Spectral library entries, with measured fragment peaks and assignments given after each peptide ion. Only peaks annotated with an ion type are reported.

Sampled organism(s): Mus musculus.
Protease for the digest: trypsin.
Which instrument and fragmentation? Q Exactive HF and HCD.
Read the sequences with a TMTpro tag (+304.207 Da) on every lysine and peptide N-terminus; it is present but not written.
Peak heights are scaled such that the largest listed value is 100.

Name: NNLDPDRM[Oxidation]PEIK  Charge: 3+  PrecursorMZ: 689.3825
305.216	8	cleaved tag
369.190	6	int(PDR)
419.259	8	b1
451.322	21	y1
533.304	10	b2
564.407	10	y2
565.303	9	b7^2
618.393	5	a3
621.366	79	y8-CH4SO^2
646.388	10	b3
653.365	16	y8^2
668.050	18	p-CH4SO^3
744.391	8	b4-NH3
761.416	100	b4
790.505	18	y4
873.546	5	y5-CH4SO
973.496	7	b6
1241.725	7	y8-CH4SO
Reliability: 99%

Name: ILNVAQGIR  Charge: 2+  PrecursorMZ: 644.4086
158.093	34	y1-NH3
175.119	100	y1
305.214	39	cleaved tag
328.198	31	y3-NH3
345.225	23	y3
390.304	41	a1
418.299	79	b1
456.258	21	y4-NH3
473.285	20	y4
531.384	43	b2
544.322	32	y5
740.408	30	y7-NH3
744.497	58	b4
757.433	38	y7
815.534	45	b5
870.518	89	y8
1000.611	20	b7
Reliability: 99%

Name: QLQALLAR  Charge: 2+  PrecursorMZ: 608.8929
112.087	16	immonium R-NH3
158.093	17	y1-NH3
175.120	100	y1
229.130	13	y2-NH3
305.215	77	cleaved tag
313.188	21	int(LQA)
359.241	13	y3
433.274	32	b1
546.359	16	b2
671.422	13	y6
674.420	22	b3
745.457	70	b4
784.506	25	y7
858.541	30	b5
Reliability: 99%

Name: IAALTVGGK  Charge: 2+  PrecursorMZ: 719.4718
305.215	56	cleaved tag
390.304	56	a1
418.299	100	b1
451.321	39	y1
489.337	58	b2
508.343	19	y2
560.375	63	b3
565.365	79	y3
664.434	24	y4
673.459	41	b4
756.497	16	b5-H2O
765.482	37	y5
774.509	36	b5
855.566	21	b6-H2O
873.575	14	b6
949.600	15	y7
1020.639	29	y8
Reliability: 99%

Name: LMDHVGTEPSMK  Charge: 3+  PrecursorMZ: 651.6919
110.072	94	immonium H
157.098	3	int(VG)
185.093	3	int(PS)
225.099	5	int(DH-CO)
253.094	2	int(DH)
305.215	8	cleaved tag
383.729	3	y4^2
384.135	2	int(MDH)
392.212	6	b4-H2O^2
401.218	63	b4^2
418.300	15	b1
450.752	7	b5^2
451.322	25	y1
479.264	12	b6^2
520.782	12	b7-H2O^2
549.342	13	b2
582.363	15	y2
585.304	4	b8-H2O^2
664.370	100	b3
669.396	19	y3
766.450	38	y4
773.433	6	a4
783.419	2	b4-H2O
801.430	20	b4
1053.561	6	y7
Reliability: 99%